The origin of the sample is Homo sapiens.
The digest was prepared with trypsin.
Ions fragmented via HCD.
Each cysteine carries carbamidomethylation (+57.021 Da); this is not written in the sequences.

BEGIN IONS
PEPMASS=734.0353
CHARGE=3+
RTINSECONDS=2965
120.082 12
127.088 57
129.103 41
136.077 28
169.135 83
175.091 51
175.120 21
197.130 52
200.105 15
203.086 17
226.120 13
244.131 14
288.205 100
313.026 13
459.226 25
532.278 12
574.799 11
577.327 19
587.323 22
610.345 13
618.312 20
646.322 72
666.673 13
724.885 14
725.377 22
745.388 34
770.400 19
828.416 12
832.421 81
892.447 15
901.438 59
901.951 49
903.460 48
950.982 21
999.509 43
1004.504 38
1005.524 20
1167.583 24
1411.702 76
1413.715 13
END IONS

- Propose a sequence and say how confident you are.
  AMPVFDKPFYTASVNEDIR, near certain

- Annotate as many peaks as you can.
  - immonium F, 120.08
- immonium Y, 136.08
- internal PV-CO, 169.14
- a2, 175.09
- y1, 175.12
- internal PV, 197.13
- b2, 203.09
- internal DK, 244.13
- y2, 288.21
- internal PVFD, 459.23
- y4, 532.28
- internal PVFDK, 587.32
- y5, 646.32
- y17+++, 666.67
- y6, 745.39
- y13++, 770.40
- y7, 832.42
- y15-H2O++, 892.45
- y8, 903.46
- y16++, 950.98
- y17++, 999.51
- y9, 1004.50
- y10, 1167.58
- y12, 1411.70